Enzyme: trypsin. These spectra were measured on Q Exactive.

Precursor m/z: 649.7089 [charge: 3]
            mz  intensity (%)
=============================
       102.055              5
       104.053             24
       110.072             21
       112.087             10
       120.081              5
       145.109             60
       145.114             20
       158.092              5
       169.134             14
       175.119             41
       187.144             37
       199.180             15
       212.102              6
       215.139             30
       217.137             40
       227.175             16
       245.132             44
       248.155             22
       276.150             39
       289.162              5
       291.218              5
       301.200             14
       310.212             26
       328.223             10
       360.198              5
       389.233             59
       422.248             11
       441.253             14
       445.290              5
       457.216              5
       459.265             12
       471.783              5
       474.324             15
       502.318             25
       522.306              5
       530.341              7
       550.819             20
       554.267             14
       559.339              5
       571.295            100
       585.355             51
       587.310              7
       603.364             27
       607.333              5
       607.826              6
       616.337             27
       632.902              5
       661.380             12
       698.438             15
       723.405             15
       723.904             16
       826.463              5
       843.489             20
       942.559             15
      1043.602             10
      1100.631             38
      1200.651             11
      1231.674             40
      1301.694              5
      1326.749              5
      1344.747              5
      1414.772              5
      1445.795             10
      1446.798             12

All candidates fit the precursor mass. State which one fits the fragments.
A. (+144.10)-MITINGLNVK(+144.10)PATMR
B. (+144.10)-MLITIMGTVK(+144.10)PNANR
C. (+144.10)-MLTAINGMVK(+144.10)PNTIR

Select B ((+144.10)-MLITIMGTVK(+144.10)PNANR).

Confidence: confident, 99%
Explained peaks:
* 175.119 = y1
* 289.162 = y2
* 360.198 = y3
* 571.295 = y5
* 843.489 = y6
* 422.248 = y6++
* 942.559 = y7
* 471.783 = y7++
* 1043.602 = y8
* 522.306 = y8++
* 1100.631 = y9
* 550.819 = y9++
* 1231.674 = y10
* 616.337 = y10++
* 1344.747 = y11
* 1445.795 = y12
* 723.405 = y12++
* 276.150 = b1
* 389.233 = b2
* 502.318 = b3
* 603.364 = b4
* 158.092 = y1-NH3
* 457.216 = y4-NH3
* 554.267 = y5-NH3
* 826.463 = y6-NH3
* 607.333 = y10-H2O++
* 607.826 = y10-NH3++
* 1326.749 = y11-H2O
* 585.355 = b4-H2O
* 698.438 = b5-H2O
* 248.155 = a1
* 474.324 = a3
* 187.144 = int IT-CO
* 199.180 = int LI-CO
* 212.102 = int PN
* 215.139 = int IT
* 217.137 = int IM-CO
* 227.175 = int LI
* 245.132 = int IM
* 310.212 = int LIT-H2O
* 328.223 = int LIT
* 459.265 = int ITIM
* 530.341 = int GTVK(+144.10)
* 104.053 = imm. M
* 112.087 = imm. R-NH3
* 145.109 = tag ion
* 723.904 = y12++ 13C
* 1446.798 = y12 13C